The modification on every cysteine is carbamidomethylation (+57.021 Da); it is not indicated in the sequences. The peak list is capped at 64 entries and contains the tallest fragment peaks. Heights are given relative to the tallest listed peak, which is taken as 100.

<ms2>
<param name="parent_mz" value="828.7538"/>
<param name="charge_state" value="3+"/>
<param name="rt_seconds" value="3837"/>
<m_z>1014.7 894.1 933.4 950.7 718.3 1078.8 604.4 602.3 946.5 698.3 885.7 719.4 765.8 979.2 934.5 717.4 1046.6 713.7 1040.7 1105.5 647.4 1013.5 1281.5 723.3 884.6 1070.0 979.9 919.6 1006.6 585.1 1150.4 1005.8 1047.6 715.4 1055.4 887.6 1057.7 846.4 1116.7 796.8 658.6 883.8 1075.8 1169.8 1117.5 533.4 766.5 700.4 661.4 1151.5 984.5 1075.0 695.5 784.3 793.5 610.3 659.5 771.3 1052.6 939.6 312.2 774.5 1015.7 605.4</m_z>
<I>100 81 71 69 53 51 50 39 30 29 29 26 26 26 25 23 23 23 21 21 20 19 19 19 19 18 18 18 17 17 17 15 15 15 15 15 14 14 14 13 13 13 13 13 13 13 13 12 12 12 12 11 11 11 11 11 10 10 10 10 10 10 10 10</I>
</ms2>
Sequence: [Formyl]-GNEQQLQQTLLKEDIAELEEK (confidence 0.60)
Assignments:
b10^2 or b5	585.1
y10^2	602.3
y5	647.4
b6	698.3
y6-H2O	700.4
y12^2	715.4
y6	718.3
y6 iso1	719.4
y15^2	894.1
b16^2	919.6
y8	946.5
y16^2	950.7
y17^2	1014.7
b18^2	1040.7
b9	1055.4
y18^2	1078.8
b20^2	1169.8
b11	1281.5

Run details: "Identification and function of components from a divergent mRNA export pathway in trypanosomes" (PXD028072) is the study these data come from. The sample was taken from Trypanosoma cruzi Dm28c. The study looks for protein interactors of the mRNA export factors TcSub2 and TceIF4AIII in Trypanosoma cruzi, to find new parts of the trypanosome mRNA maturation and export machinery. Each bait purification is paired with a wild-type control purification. Sample details: strain: Dm28c; genotype: wild type. The peptides come from proteins digested with trypsin. MS used: LTQ Orbitrap XL ETD. Expect fragment mass errors of up to 0.5 m/z.